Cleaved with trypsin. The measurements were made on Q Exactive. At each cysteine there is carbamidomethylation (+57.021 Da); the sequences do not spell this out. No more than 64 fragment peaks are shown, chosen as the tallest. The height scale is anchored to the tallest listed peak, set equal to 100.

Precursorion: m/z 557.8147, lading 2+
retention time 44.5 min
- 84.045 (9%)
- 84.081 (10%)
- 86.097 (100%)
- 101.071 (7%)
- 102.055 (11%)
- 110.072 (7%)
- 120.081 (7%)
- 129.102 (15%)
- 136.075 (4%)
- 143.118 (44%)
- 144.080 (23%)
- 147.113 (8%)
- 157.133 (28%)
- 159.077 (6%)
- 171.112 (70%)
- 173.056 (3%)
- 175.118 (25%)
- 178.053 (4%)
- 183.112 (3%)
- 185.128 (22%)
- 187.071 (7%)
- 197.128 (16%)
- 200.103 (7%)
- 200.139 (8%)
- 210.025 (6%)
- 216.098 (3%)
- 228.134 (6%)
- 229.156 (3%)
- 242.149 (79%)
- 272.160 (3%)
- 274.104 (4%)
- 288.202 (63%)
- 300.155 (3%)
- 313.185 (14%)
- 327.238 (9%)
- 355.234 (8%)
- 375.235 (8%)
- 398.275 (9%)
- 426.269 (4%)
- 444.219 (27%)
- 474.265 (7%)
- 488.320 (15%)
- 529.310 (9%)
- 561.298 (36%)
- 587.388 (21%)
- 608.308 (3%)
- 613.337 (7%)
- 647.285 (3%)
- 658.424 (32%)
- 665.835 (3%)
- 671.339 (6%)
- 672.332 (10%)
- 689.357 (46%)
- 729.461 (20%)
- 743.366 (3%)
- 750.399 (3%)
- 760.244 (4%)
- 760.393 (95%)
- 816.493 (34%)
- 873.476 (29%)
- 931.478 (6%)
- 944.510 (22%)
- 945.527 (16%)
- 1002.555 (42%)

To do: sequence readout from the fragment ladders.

Precursor neutral mass is 1113.615 Da (m/z 557.8147, charge state 2+).

y series, C-terminal residue first, counted from water plus a proton (19.018):
y1 175.118: +156.100 = R
y2 288.202: +113.084 = L/I
y 474.265: +186.063 = a gap that could be W, or A + D, or E + G
y 561.298: +87.033 = S
y 689.357: +128.059 = Q
y 760.393: +71.036 = A
y 873.476: +113.083 = L/I
y 944.510: +71.034 = A
MH+ - last y ion: 170.11 = a gap that could be A + V, or G + L/I

b series read N-terminus first; origin at a proton (1.007):
b2 171.112: +170.105 = a gap that could be A + V, or G + L/I
b3 242.149: +71.037 = A
b4 355.234: +113.085 = L/I
b5 426.269: +71.035 = A

What the steps support is (170.105 Da)ALAQS(186.063 Da)LR; they leave the rest open. L stands for leucine or isoleucine, which have the same mass.

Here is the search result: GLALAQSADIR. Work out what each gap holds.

170.105: GL, 170.106 by calculation
186.063: AD, 186.064 by calculation
Its calculated mass is 1113.614 Da, and the precursor gives 1113.615.

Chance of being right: 0.99
Assigned peaks: y1 175.12; y2 288.20; y4 474.27; y5 561.30; y6 689.36; y7 760.39; y8 873.48; y9 944.51; b2 171.11; b3 242.15; b4 355.23; b5 426.27; y6-H2O 671.34; y6-NH3 672.33; y7-NH3 743.37; a2 143.12; a4 327.24; a5 398.28; LA-CO internal 157.13; SA internal 159.08; LA internal 185.13; AD internal 187.07; AQ internal 200.10; QS internal 216.10; SAD internal 274.10; LAQ internal 313.19; Imm-Q-NH3 84.05; Imm-L/I 86.10; Imm-Q 101.07
Further peaks fit a co-eluting peptide: IGESAAVLTVR (2+), giving b3 300.16; y3 375.24; y4 488.32; y5 587.39; y6 658.42; y7 729.46; y8 816.49; y10 1002.56